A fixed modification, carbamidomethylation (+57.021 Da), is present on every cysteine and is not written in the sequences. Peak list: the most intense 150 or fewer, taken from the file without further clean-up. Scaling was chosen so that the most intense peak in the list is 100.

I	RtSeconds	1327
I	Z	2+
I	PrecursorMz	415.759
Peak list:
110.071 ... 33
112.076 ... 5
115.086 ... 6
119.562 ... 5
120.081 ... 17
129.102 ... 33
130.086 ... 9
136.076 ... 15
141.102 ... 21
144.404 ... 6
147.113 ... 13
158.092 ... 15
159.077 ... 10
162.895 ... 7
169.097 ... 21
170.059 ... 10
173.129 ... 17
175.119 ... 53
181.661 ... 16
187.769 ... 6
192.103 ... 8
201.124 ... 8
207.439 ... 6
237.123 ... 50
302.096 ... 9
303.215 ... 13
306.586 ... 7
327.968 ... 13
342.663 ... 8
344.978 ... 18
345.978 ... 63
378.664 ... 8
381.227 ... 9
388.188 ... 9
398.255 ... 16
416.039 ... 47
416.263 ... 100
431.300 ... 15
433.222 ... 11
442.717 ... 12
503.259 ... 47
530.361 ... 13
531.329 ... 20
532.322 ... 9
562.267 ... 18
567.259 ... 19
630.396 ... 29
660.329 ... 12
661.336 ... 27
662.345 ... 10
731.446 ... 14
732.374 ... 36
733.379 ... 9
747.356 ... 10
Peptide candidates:
1. VTVVEKR, probability 98%
Chemical formula: C36H67N11O11; Cleavages seen: 5 of 6; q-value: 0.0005
Marked peaks: 175.119 is y(1), 303.215 is y(2), 531.329 is y(4), 630.396 is y(5), 731.446 is y(6), 201.124 is b(2), 158.092 is y(1)-NH3, 173.129 is a(2)

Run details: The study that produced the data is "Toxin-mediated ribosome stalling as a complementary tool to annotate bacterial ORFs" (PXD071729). Sample species: Mycobacterium tuberculosis H37Rv. The peptides come from proteins digested with trypsin. The instrument used was Orbitrap Eclipse.